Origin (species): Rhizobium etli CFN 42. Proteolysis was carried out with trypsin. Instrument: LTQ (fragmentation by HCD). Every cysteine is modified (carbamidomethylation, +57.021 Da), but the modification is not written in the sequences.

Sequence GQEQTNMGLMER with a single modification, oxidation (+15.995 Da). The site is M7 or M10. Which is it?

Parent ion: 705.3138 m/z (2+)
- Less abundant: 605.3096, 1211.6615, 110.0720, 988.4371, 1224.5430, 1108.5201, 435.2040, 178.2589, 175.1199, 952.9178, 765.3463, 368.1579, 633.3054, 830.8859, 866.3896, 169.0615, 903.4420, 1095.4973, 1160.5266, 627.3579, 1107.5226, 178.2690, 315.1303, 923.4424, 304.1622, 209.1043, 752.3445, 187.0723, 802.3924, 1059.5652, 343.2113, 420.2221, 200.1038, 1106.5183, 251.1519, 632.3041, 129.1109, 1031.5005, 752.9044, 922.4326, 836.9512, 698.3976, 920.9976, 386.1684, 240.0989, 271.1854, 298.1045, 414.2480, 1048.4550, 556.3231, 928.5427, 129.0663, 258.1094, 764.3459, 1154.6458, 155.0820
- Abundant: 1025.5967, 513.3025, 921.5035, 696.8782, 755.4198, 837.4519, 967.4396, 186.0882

A modification at M7 accounts for y3 at 435.2040 and y5 at 605.3096, whereas one at M10 does not. site: M7 | peptide: GQEQTNM(+15.99)GLMER.

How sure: secure, 99%
Peaks accounted for:
b2-NH3: 169.0615
y1: 175.1199
b2: 186.0882
b3-NH3: 298.1045
y2: 304.1622
b3: 315.1303
internal QEQ-H2O: 368.1579
internal QEQ: 386.1684
y3: 435.2040
y5: 605.3096
y6: 752.3445
y7-CH4SO: 802.3924
y7: 866.3896
y8-CH4SO: 903.4420
y8: 967.4396
y9-CH4SO: 1031.5005
y9: 1095.4973
y10: 1224.5430